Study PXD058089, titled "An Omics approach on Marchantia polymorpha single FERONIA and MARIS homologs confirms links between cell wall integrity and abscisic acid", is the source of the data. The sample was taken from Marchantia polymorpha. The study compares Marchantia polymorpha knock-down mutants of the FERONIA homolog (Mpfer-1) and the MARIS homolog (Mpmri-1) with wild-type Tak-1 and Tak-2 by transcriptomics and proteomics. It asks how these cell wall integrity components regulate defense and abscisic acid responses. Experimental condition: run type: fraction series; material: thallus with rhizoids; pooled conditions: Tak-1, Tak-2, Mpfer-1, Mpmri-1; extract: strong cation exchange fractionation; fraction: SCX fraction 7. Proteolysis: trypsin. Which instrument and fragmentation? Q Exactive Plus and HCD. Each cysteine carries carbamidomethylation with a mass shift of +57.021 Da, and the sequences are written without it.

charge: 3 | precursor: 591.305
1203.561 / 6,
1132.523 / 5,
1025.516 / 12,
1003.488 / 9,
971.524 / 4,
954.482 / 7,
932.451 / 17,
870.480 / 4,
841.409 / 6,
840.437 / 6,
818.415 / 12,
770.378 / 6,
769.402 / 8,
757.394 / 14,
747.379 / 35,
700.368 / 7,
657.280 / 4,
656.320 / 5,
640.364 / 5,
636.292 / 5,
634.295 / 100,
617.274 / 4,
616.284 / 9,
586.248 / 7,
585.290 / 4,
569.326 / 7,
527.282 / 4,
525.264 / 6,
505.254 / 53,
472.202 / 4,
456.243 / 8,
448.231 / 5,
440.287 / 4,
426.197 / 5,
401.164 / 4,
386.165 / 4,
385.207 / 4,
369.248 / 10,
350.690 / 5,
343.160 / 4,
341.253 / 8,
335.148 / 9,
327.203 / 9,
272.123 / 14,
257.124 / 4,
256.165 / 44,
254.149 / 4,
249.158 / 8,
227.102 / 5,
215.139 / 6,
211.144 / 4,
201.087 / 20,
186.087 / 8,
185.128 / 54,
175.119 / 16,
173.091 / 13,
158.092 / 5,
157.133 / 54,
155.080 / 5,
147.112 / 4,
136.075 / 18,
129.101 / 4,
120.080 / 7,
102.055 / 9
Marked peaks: y(5) (634.30), a(2) (157.13), b(2) (185.13), y(4) (505.25), b(3) (256.17), y(6) (747.38), internal-AE (201.09), y(8) (932.45), y(1) (175.12), internal-AEA (272.12), internal-AE-CO (173.09), b(11) (1025.52), y(7) (818.42), b(4) (369.25), y(2) (335.15), y(9) (1003.49), imm. E (102.06), y(5)-H2O (616.28), a(4) (341.25), internal-AN (186.09), b(8) (769.40), b(10) (954.48), b(6) (569.33), y(11) (1203.56), b(9) (840.44), y(1)-NH3 (158.09), b(7) (640.36), y(10) (1132.52), y(3) (448.23), internal-AIAE (385.21), internal-AEAE (401.16), b(5) (440.29), precursor-H2O 3+ (585.29), internal-AEAN (386.17), y(5)-NH3 (617.27), internal-ANA (257.12)
Ranking:
1. ALAIAEAEANAIEGLCR, probability 0.99
Mods: only the fixed ones
Formula: C74H126N22O26S
Monoisotopic mass: 1770.8934 Da
Matched intensity: 78%
Cleavages seen: 15 of 16